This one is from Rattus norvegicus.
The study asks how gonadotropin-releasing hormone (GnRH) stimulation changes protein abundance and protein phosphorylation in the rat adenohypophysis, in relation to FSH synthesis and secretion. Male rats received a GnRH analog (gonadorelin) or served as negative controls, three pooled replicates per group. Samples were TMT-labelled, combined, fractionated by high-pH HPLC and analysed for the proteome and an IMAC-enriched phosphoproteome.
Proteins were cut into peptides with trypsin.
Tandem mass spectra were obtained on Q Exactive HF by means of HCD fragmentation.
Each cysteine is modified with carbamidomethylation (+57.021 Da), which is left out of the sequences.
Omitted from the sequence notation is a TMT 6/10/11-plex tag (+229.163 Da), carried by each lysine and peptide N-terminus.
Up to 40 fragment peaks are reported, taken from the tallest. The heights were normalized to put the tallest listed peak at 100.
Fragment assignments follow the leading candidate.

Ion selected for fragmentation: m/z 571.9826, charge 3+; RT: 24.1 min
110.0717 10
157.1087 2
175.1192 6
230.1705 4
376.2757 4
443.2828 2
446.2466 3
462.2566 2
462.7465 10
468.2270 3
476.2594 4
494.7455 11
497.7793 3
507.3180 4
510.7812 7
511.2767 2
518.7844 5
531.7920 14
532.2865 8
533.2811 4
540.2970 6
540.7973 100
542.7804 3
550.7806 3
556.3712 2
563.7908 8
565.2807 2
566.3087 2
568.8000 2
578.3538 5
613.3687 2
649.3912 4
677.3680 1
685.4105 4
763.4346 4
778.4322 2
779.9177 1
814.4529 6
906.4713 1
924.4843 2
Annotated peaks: y1 at 376.28, y2 at 507.32, y3 at 578.35, y4 at 649.39, y5 at 763.43, b3 at 443.28, b4 at 556.37, b5 at 685.41, b6 at 814.45, b7^2 at 476.26, b8^2 at 533.28, b9^2 at 568.80, prec-NH3^3 at 566.31, imm H at 110.07, cleaved tag at 230.17
Peptide: AAALEEHNAAMK
Match probability: 99%
Mods: only the fixed ones
Calculated monoisotopic mass: 1712.9285 Da
Mass error: -1.5 ppm
Cleavages seen: 9 of 11
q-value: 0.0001
From protein: Hamartin (Tsc1, Q9Z136)
Location: 726-737
Measured neutral mass: 1712.926 Da
Stretches of unproven order: A1-A3